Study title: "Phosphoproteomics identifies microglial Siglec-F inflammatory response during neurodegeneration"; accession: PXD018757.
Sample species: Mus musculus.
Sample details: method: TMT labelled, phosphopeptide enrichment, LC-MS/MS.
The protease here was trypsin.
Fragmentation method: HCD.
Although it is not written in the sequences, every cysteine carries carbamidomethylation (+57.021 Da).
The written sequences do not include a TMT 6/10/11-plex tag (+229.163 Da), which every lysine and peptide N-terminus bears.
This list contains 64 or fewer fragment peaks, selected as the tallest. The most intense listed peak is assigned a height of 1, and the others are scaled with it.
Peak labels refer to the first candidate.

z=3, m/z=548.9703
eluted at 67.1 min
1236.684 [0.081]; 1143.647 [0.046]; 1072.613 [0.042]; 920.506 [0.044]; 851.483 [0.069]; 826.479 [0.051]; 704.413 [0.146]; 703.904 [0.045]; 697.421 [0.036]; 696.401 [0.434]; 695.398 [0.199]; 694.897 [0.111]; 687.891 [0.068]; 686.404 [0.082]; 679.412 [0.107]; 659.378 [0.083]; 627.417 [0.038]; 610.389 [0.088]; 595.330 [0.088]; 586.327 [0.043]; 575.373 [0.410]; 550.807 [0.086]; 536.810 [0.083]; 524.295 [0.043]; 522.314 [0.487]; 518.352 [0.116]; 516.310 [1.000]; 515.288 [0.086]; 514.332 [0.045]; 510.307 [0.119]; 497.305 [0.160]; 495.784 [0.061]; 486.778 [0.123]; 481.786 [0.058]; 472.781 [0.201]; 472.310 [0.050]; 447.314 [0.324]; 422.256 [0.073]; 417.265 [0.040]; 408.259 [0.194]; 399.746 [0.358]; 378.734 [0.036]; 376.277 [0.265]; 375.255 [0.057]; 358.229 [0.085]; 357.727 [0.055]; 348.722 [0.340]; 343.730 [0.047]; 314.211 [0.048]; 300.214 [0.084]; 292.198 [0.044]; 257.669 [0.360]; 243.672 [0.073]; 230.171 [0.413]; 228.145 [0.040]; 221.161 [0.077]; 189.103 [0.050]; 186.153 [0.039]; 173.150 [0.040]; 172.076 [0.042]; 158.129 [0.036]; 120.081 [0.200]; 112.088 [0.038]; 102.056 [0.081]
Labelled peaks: 102.056 = immonium E; 112.088 = immonium R-NH3; 120.081 = immonium F; 230.171 = intact tag; 257.669 = b2^2+; 314.211 = b3^2+; 348.722 = b4-H3PO4^2+; 358.229 = b1; 376.277 = y1; 422.256 = b5-H3PO4^2+; 447.314 = y2; 486.778 = b6-H3PO4^2+; 497.305 = b2-NH3; 514.332 = b2; 515.288 = b7-H3PO4^2+; 516.310 = precursor-H3PO4^3+; 518.352 = y3; 550.807 = b8-H3PO4^2+; 575.373 = y4; 586.327 = b9-H3PO4^2+; 610.389 = b3-NH3; 627.417 = b3; 686.404 = y5-H2O; 704.413 = y5; 851.483 = y6; 920.506 = y7-H3PO4
Interpretation: QRLS(ph)FEGAAK
Assignment confidence: 99%
Monoisotopic mass: 1643.8802 Da; Explained intensity: 56%; Cleavages seen: 9 of 9; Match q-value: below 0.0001; From protein: Centromere protein V (Cenpv, Q9CXS4); Residues: 102-111; Taxon: Mus musculus; Observed mass: 1643.889 Da